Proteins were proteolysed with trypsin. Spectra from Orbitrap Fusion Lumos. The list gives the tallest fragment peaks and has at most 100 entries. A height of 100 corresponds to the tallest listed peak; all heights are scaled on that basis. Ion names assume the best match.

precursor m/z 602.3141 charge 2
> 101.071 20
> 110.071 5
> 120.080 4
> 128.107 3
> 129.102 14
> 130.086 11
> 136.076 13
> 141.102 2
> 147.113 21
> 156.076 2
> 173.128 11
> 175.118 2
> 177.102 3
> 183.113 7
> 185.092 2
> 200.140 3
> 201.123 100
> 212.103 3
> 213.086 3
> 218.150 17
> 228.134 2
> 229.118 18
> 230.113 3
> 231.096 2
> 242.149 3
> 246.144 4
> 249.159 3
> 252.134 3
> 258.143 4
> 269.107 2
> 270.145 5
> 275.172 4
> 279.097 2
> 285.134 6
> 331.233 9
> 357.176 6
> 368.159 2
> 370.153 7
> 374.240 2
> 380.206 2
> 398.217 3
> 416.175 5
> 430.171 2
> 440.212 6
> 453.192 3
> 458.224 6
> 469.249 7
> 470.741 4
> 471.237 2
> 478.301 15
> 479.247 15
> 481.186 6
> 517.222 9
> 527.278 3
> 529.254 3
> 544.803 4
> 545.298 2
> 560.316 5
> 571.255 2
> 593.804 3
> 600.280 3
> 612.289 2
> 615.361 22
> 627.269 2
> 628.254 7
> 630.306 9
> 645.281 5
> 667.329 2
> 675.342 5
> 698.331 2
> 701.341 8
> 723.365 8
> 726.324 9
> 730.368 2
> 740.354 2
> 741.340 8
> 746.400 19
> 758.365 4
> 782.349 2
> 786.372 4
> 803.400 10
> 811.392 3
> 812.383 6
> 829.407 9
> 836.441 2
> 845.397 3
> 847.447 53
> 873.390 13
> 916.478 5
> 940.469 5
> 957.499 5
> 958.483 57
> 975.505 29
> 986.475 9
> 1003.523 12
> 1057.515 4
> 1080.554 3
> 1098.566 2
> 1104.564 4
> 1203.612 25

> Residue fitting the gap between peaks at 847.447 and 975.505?
The peaks are 128.058 apart, matching glutamine (Q) with residue mass 128.059.

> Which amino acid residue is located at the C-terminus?
Lysine, K.

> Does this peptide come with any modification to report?
No, there is none to report.

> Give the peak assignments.
147.11 y1 +K, 218.15 y2 +A, 331.23 y3 +L, 478.30 y4 +F, 615.36 y5 +H, 746.40 y6 +M, 847.45 y7 +T, 975.51 y8 +Q, 544.80 y9(2+) +L, 229.12 b2 +DL, 357.18 b3 +Q, 458.22 b4 +T, 726.32 b6 +MH, 873.39 b7 +F, 986.48 b8 +L, 1057.52 b9 +A, 529.25 b9(2+), 129.10 y1-H2O, 130.09 y1-NH3, 200.14 y2-H2O, 957.50 y8-H2O, 958.48 y8-NH3, 479.25 y8-H2O(2+), 440.21 b4-H2O, 571.26 b5-H2O, 201.12 a2, 698.33 a6, 845.40 a7, 593.80 prec-NH3(2+), 1203.61 prec, 212.10 internal-QT-H2O, 230.11 internal-QT, 242.15 internal-LQ, 269.11 internal-MH, 285.13 internal-HF, 370.15 internal-TMH, 398.22 internal-HFL, 416.18 internal-MHF, 517.22 internal-TMHF, 101.07 imm. Q, 110.07 imm. H, 120.08 imm. F

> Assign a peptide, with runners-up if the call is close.
DLQTMHFLAK, probability 0.99

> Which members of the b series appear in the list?
b2, b3, b4, b6, b7, b8 and b9.

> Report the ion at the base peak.
The peak at m/z 201.123 belongs to a2, i.e. the first 2 residues (DL), charge 1+, minus CO.

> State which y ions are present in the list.
y1, y2, y3, y4, y5, y6, y7, y8 and y9.

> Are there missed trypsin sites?
It has none.